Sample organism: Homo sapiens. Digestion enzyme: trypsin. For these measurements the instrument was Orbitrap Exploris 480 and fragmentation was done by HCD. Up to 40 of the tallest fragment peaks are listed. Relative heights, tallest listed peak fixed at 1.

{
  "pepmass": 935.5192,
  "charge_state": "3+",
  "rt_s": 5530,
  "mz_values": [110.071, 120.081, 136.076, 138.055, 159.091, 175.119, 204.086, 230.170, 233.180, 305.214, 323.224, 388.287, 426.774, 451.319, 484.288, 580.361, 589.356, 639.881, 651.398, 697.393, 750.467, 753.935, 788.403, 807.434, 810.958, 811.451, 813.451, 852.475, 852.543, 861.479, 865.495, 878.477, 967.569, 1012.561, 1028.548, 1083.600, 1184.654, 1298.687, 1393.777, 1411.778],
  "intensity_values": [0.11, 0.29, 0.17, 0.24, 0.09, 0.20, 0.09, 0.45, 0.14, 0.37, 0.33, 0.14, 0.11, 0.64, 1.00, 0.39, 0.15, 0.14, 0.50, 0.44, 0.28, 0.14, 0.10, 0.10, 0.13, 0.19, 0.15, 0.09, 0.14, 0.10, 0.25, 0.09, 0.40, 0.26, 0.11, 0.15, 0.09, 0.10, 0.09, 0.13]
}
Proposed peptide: [TMTpro]-K[TMTpro]DDPLTN[Deamidated]LNTAFDVAEK[TMTpro] (99%)
Precursor error: -2.4 ppm; Matched intensity: 70%; Bond coverage: 14 of 16; Protein match: Alpha-actinin-1 (ACTN1, P12814); Taxon: Homo sapiens
Peak assignments:
m/z 120.081: imm F
m/z 305.214: whole tag
m/z 426.774: b2^2+
m/z 451.319: y1
m/z 484.288: b3^2+
m/z 580.361: y2
m/z 589.356: b5^2+
m/z 639.881: b6^2+
m/z 651.398: y3
m/z 697.393: b7^2+
m/z 750.467: y4
m/z 753.935: b8^2+
m/z 810.958: b9^2+
m/z 852.475: b10-18^2+
m/z 852.543: b2
m/z 861.479: b10^2+
m/z 865.495: y5
m/z 967.569: b3
m/z 1012.561: y6
m/z 1083.600: y7
m/z 1184.654: y8
m/z 1298.687: y9
m/z 1393.777: b7
m/z 1411.778: y10